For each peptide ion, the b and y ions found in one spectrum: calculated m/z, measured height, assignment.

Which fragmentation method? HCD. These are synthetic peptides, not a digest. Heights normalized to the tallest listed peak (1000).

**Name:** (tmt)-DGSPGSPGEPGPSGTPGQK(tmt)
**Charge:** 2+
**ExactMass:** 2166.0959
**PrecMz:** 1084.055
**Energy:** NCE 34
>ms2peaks
'345.197' '600' "b1"
'376.276' '300' "y1"
'402.219' '60' "b2"
'489.251' '380' "b3"
'504.334' '50' "y2"
'561.356' '40' "y3"
'577.822' '110' "y10^2"
'642.343' '60' "y11^2"
'643.325' '130' "b5"
'658.409' '1000' "y4"
'719.380' '100' "y13^2"
'730.357' '570' "b6"
'759.456' '100' "y5"
'816.478' '130' "y6"
'839.934' '90' "y16^2"
'883.450' '30' "y17^2"
'884.431' '120' "b8"
'903.510' '20' "y7"
'1000.562' '140' "y8"
'1013.474' '850' "b9"
'1057.584' '70' "y9"
'1154.637' '860' "y10"
'1167.548' '70' "b11"
'1283.679' '40' "y11"
'1340.701' '30' "y12"
'1351.633' '30' "b13"
'1408.654' '40' "b14"
'1437.754' '290' "y13"
'1509.702' '110' "b15"
'1524.786' '20' "y14"
'1678.860' '40' "y16"
'1822.913' '50' "y18"

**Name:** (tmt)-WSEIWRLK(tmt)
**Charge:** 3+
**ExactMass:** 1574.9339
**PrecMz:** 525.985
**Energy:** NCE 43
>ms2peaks
'323.234' '30' "y3^2"
'376.276' '570' "y1"
'416.250' '230' "b1"
'472.816' '130' "y5^2"
'489.360' '560' "y2"
'503.282' '370' "b2"
'537.337' '20' "y6^2"
'544.298' '70' "b6^2"
'580.853' '90' "y7^2"
'600.840' '10' "b7^2"
'632.324' '1000' "b3"
'645.461' '30' "y3"
'745.408' '360' "b4"
'831.540' '50' "y4"
'931.488' '70' "b5"
'944.624' '20' "y5"
'1073.667' '20' "y6"
'1160.699' '100' "y7"

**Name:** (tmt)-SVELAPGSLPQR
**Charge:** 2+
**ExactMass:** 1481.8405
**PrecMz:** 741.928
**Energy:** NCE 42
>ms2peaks
'175.119' '530' "y1"
'303.178' '30' "y2"
'317.202' '660' "b1"
'377.714' '10' "y7^2"
'400.230' '370' "y3"
'413.233' '10' "y8^2"
'416.271' '310' "b2"
'513.314' '70' "y4"
'545.313' '1000' "b3"
'600.346' '30' "y5"
'657.368' '60' "y6"
'658.397' '600' "b4"
'729.434' '590' "b5"
'754.421' '320' "y7"
'825.458' '130' "y8"
'883.509' '50' "b7"
'938.542' '160' "y9"
'970.541' '90' "b8"
'1067.584' '90' "y10"
'1083.625' '10' "b9"
'1166.653' '60' "y11"

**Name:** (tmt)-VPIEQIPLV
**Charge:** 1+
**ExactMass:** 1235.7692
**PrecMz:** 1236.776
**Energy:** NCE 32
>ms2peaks
'328.223' '80' "y3"
'329.239' '630' "b1"
'426.291' '40' "b2"
'441.307' '20' "y4"
'539.375' '110' "b3"
'668.418' '310' "b4"
'796.477' '1000' "b5"
'908.545' '30' "y8"
'909.561' '560' "b6"
'1006.613' '20' "b7"
'1119.698' '30' "b8"

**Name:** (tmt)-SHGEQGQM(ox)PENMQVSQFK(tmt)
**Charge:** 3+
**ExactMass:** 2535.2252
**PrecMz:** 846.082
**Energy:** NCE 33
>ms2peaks
'317.202' '66' "b1"
'320.666' '33' "b4^2"
'376.276' '385' "y1"
'384.696' '110' "b5^2"
'413.206' '143' "b6^2"
'454.261' '143' "b2"
'477.236' '648' "b7^2"
'511.283' '55' "b3"
'523.344' '406' "y2"
'550.753' '494' "b8^2"
'640.325' '198' "b4"
'651.403' '220' "y3"
'663.801' '99' "b10^2"
'718.874' '88' "y10^2"
'720.822' '275' "b11^2"
'738.435' '1000' "y4"
'768.384' '176' "b5"
'786.343' '209' "b12^2"
'825.405' '165' "b6"
'837.503' '461' "y5"
'850.372' '99' "b13^2"
'899.906' '22' "b14^2"
'953.464' '352' "b7"
'965.562' '220' "y6"
'1096.602' '88' "y7"
'1100.499' '319' "b8"
'1210.645' '88' "y8"
'1326.595' '11' "b10"
'1339.688' '11' "y9"
'1436.740' '99' "y10"

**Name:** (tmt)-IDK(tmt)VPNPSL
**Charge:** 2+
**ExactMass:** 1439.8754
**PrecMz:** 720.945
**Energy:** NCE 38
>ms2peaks
'219.134' '60' "y2"
'316.187' '410' "y3"
'343.254' '120' "b1"
'430.230' '30' "y4"
'457.807' '570' "b4^2"
'458.281' '300' "b2"
'506.334' '80' "b5^2"
'527.282' '110' "y5"
'563.355' '1000' "b6^2"
'611.882' '100' "b7^2"
'626.351' '20' "y6"
'655.398' '180' "b8^2"
'815.539' '200' "b3"
'914.608' '180' "b4"
'983.609' '40' "y7"
'1098.636' '40' "y8"
'1125.703' '110' "b6"